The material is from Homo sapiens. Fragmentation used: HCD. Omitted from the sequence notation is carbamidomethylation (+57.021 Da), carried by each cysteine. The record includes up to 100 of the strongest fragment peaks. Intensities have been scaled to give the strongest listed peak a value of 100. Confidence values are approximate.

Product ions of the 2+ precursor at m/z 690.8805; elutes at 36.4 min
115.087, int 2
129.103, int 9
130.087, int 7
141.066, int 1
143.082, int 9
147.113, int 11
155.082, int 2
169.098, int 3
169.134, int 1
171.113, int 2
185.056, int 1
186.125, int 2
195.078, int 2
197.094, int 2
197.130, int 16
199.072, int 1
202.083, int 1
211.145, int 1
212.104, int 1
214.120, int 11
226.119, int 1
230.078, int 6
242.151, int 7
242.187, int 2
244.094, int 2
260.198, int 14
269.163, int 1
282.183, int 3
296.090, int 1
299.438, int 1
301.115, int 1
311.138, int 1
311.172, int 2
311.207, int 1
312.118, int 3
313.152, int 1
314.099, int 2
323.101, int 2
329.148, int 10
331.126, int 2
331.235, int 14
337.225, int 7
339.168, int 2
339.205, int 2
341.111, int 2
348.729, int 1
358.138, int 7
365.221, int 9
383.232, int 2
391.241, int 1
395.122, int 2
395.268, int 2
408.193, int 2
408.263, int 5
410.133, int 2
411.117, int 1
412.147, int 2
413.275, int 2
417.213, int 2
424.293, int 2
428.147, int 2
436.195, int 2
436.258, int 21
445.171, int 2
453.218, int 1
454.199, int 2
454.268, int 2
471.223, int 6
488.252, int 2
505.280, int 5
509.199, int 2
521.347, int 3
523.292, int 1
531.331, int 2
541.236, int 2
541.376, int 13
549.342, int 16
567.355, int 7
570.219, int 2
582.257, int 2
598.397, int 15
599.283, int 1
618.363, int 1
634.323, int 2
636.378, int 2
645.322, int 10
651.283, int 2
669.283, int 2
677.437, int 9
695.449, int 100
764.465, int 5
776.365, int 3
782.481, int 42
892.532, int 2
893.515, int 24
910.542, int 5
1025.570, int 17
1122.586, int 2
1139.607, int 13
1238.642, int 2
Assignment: AAVNDQSPGPLALK
Confidence: 99%
Modifications: none; Molecular formula: C60H101N17O20; Theoretical neutral mass: 1379.7409 Da; Precursor error: +4.0 ppm; Species: Homo sapiens; Residues whose order the peaks leave open: P10-L11
What each peak is: 115.087 (a2) | 129.103 (y1-H2O) | 130.087 (y1-NH3) | 143.082 (b2) | 147.113 (y1) | 155.082 (internal PG) | 171.113 (internal AV) | 186.125 (internal VN-CO) | 202.083 (internal ND-CO) | 211.145 (internal PL) | 214.120 (internal VN) | 230.078 (internal ND) | 242.151 (b3) | 242.187 (y2-H2O) | 244.094 (internal DQ) | 260.198 (y2) | 282.183 (internal PLA) | 313.152 (internal QSP) | 329.148 (internal VND) | 331.126 (internal DQS) | 331.235 (y3) | 339.168 (b4-NH3) | 339.205 (internal GPLA) | 358.138 (internal NDQ) | 365.221 (internal PGPL) | 383.232 (y8-NH3++) | 395.268 (internal PLAL) | 436.258 (internal PGPLA) | 445.171 (internal NDQS) | 454.199 (b5-NH3) | 471.223 (b5) | 541.376 (y5) | 549.342 (internal PGPLAL) | 582.257 (b6-NH3) | 598.397 (y6) | 599.283 (b6) | 669.283 (b7-NH3) | 695.449 (y7) | 764.465 (y8-H2O) | 782.481 (y8) | 892.532 (y9-H2O) | 893.515 (y9-NH3) | 910.542 (y9) | 1025.570 (y10) | 1122.586 (y11-NH3) | 1139.607 (y11)